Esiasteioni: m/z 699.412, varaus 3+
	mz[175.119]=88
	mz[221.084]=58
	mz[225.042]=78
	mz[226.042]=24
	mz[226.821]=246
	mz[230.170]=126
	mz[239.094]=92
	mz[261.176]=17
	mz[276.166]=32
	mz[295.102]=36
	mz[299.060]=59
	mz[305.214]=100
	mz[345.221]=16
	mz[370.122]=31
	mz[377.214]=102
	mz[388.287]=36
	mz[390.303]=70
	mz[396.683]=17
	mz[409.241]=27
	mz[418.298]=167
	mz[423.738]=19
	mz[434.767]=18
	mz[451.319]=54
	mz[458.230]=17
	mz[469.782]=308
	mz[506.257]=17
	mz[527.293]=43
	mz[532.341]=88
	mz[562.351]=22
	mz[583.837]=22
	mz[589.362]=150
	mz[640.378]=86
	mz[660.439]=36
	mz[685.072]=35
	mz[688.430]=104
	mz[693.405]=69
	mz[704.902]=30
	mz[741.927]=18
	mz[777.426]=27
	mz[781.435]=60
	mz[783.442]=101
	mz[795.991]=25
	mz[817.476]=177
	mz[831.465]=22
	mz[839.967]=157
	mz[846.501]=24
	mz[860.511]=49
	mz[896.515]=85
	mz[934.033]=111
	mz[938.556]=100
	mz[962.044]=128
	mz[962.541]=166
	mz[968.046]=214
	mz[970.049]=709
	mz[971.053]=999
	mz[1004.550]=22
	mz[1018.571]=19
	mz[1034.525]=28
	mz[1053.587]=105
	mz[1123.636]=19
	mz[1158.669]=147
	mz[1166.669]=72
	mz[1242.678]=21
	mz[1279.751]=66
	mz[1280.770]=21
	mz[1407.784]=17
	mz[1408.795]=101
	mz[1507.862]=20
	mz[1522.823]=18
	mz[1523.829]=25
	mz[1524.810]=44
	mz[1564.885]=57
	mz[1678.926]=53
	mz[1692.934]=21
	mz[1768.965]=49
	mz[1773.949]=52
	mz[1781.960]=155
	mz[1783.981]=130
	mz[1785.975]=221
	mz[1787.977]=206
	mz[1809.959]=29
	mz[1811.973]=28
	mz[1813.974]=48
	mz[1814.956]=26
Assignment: [TMTpro]-LNGVELLDK[TMTpro]ETTR
Reliability: 99%
Chemical formula: C79[13C]14H160N20[15N]4O29
Share of listed intensity explained: 35%
Cleavages seen: 12 of 12
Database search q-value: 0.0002
Annotation: 175.119 [y1]; 276.166 [y2]; 305.214 [intact tag]; 377.214 [y3]; 390.303 [a1]; 418.298 [b1]; 469.782 [y5^2+]; 506.257 [y4]; 527.293 [y6^2+]; 532.341 [b2]; 583.837 [y7^2+]; 589.362 [b3]; 640.378 [y8^2+]; 660.439 [a4]; 688.430 [b4]; 693.405 [p-18^3+]; 704.902 [y9^2+]; 795.991 [b9^2+]; 817.476 [b5]; 839.967 [y12^2+]; 860.511 [b10^2+]; 938.556 [y5]; 1053.587 [y6]; 1158.669 [b8]; 1166.669 [y7]; 1279.751 [y8]; 1408.795 [y9]; 1507.862 [y10]; 1564.885 [y11]; 1678.926 [y12]

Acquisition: Peptides were produced with trypsin as the protease. The data come from Orbitrap Fusion Lumos.